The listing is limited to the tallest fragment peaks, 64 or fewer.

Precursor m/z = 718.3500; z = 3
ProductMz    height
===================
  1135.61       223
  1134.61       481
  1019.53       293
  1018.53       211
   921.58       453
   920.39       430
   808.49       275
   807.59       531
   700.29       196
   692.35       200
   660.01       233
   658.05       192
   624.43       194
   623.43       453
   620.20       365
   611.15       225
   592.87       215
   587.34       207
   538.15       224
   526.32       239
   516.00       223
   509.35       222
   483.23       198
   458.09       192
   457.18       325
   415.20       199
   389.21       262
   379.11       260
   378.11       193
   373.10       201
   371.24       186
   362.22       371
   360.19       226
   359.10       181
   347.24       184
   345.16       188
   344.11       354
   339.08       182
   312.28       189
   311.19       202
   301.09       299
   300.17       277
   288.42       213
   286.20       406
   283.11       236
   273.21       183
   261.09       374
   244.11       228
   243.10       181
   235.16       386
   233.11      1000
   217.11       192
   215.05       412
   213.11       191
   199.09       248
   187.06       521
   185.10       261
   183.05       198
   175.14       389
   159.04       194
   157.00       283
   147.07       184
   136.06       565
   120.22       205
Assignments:
ion	m/z
F immonium	120.22
Y immonium	136.06
y1	175.14
a2	235.16
y2	288.42
b3	360.19
y3-H2O	371.24
y3	389.21
y4-NH3	509.35
y4	526.32
y5	623.43
y12-H3PO4(2+)	660.01
y6-H3PO4	692.35
b8	921.58
y8	1018.53
y9-H3PO4	1019.53
Call: FDPYTLAIDVLDS[+79.9663]PHTIR, confident
Mods: phosphorylation on S13
Theoretical neutral mass: 2152.0242 Da
Cleavages seen: 8 of 17
Source protein: Tyrosine 3-monooxygenase (Th, P24529)
Position in protein: 460-477
Taxon: Mus musculus

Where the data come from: Material from Mus musculus was analysed. These spectra were measured on Orbitrap Fusion Lumos. Low-resolution MS/MS; allow 0.5 m/z on fragment masses.